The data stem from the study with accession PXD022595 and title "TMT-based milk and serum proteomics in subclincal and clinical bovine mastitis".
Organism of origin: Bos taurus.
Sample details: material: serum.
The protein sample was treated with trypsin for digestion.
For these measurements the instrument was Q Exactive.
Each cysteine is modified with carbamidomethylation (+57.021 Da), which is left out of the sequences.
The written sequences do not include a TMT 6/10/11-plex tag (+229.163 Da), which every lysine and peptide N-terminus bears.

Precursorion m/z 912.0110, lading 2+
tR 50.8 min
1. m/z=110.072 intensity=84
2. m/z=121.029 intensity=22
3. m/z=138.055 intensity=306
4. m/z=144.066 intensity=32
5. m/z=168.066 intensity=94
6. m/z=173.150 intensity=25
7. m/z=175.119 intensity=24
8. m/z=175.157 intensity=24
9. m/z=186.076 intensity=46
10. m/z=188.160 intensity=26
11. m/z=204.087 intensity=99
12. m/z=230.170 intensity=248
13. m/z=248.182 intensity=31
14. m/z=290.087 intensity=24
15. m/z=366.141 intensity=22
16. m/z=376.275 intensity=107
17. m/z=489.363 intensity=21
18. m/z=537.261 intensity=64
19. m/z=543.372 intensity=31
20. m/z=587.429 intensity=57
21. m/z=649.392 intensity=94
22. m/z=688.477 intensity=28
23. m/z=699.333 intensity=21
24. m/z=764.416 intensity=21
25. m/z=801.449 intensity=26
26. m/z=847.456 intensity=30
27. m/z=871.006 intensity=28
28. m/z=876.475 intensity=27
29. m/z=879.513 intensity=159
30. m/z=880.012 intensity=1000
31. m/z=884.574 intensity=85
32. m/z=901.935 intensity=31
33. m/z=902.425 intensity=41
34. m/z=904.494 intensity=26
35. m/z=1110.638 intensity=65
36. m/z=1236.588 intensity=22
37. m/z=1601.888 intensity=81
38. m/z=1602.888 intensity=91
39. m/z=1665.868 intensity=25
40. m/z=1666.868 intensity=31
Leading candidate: KTSHM(ox)DCIK
Assignment confidence: 90%
Mods: oxidation on M5
Precursor mass error: +1.4 ppm
Share of listed intensity explained: 54%
Backbone bonds with an ion: 6 of 8
Source protein: Serotransferrin (TF, Q29443)
Location: 60-68
Taxon: Bos taurus
Order taken from the database: S3-M5
Fragment assignments:
1. m/z=110.072 intensity=84 id=imm(H)
2. m/z=121.029 intensity=22 id=?
3. m/z=138.055 intensity=306 id=?
4. m/z=144.066 intensity=32 id=?
5. m/z=168.066 intensity=94 id=?
6. m/z=173.150 intensity=25 id=?
7. m/z=175.119 intensity=24 id=?
8. m/z=175.157 intensity=24 id=?
9. m/z=186.076 intensity=46 id=?
10. m/z=188.160 intensity=26 id=?
11. m/z=204.087 intensity=99 id=?
12. m/z=230.170 intensity=248 id=tag ion
13. m/z=248.182 intensity=31 id=?
14. m/z=290.087 intensity=24 id=?
15. m/z=366.141 intensity=22 id=?
16. m/z=376.275 intensity=107 id=y1
17. m/z=489.363 intensity=21 id=y2
18. m/z=537.261 intensity=64 id=?
19. m/z=543.372 intensity=31 id=?
20. m/z=587.429 intensity=57 id=b1
21. m/z=649.392 intensity=94 id=y3
22. m/z=688.477 intensity=28 id=b2
23. m/z=699.333 intensity=21 id=?
24. m/z=764.416 intensity=21 id=y4
25. m/z=801.449 intensity=26 id=?
26. m/z=847.456 intensity=30 id=y5-CH4SO
27. m/z=871.006 intensity=28 id=?
28. m/z=876.475 intensity=27 id=?
29. m/z=879.513 intensity=159 id=?
30. m/z=880.012 intensity=1000 id=p-CH4SO^2+
31. m/z=884.574 intensity=85 id=?
32. m/z=901.935 intensity=31 id=?
33. m/z=902.425 intensity=41 id=?
34. m/z=904.494 intensity=26 id=?
35. m/z=1110.638 intensity=65 id=b6-CH4SO
36. m/z=1236.588 intensity=22 id=y8
37. m/z=1601.888 intensity=81 id=?
38. m/z=1602.888 intensity=91 id=?
39. m/z=1665.868 intensity=25 id=?
40. m/z=1666.868 intensity=31 id=?